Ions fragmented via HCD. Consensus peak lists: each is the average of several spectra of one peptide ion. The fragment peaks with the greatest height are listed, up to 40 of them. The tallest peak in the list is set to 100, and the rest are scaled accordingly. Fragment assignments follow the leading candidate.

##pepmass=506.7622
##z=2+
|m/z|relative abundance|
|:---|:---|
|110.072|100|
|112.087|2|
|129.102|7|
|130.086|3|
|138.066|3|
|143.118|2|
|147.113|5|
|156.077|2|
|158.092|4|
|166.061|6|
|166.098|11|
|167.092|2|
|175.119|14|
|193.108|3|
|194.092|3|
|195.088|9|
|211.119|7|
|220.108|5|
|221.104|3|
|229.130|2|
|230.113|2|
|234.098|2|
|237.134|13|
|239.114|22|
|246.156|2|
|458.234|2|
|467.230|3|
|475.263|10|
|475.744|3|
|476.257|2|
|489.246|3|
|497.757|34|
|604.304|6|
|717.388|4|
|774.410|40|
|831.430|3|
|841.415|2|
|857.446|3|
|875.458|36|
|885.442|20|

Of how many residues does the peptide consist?
9 residues.

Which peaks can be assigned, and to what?
110.072 = immonium H, 774.410 = y7, 875.458 = y8, 497.757 = precursor-H2O++, 239.114 = b2, 175.119 = y1, 475.263 = y4, 211.119 = a2, 604.304 = y5, 717.388 = y6, 158.092 = y1-NH3, 857.446 = y8-H2O, 221.104 = b2-H2O, 458.234 = y4-NH3, 229.130 = y2-NH3, 230.113 = TQ internal, 246.156 = y2, 112.087 = immonium R-NH3

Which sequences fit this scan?
1) HTGLETQAR	0.99

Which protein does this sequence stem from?
Fe(3+) dicitrate transport protein FecA (fecA, P13036), residues 616 to 624.